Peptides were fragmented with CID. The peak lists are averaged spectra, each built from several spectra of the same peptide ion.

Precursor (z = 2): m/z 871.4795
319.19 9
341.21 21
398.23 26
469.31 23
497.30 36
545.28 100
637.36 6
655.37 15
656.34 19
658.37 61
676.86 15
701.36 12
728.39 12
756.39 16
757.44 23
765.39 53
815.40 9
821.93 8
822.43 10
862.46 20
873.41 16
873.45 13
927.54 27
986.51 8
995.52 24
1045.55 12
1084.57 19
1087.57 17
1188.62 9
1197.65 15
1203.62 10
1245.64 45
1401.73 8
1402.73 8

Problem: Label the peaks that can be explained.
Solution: y(3) +ATK (319.19) | y(5) +PE (545.28) | y(6) +L (658.37) | y(7) +V (757.44) | y(9) +GL (927.54) | y(10) +C[Carbamidomethyl] (1087.57) | y(11) +T (1188.62) | y(12) +G (1245.64) | y(14) +GV (1401.73) | y(14)^2 (701.36) | y(15)^2 +Q (765.39) | y(16)^2 +L (821.93) | b(3) +VLQ (341.21) | b(4) +G (398.23) | b(5) +V (497.30) | b(7) +GT (655.37) | b(8) +C[Carbamidomethyl] (815.40) | b(11) +GLV (1084.57) | b(12) +L (1197.65) | y(15)-18^2 (756.39) | b(7)-18 (637.36) | a(5) (469.31) | precursor-18^2 (862.46) | y(16)^2 13C (822.43) | y(14) 13C (1402.73)

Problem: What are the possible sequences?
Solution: VLQGVGTC[Carbamidomethyl]GLVLPEATK, very strong

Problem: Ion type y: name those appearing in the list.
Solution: y3, y5, y6, y7, y9, y10, y11, y12, y14, y15 and y16.

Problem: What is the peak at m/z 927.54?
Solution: m/z: 927.54 | Ion: y(9) | Description: the last 9 residues (GLVLPEATK), charge 1+

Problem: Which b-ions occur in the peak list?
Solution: b3, b4, b5, b7, b8, b11 and b12.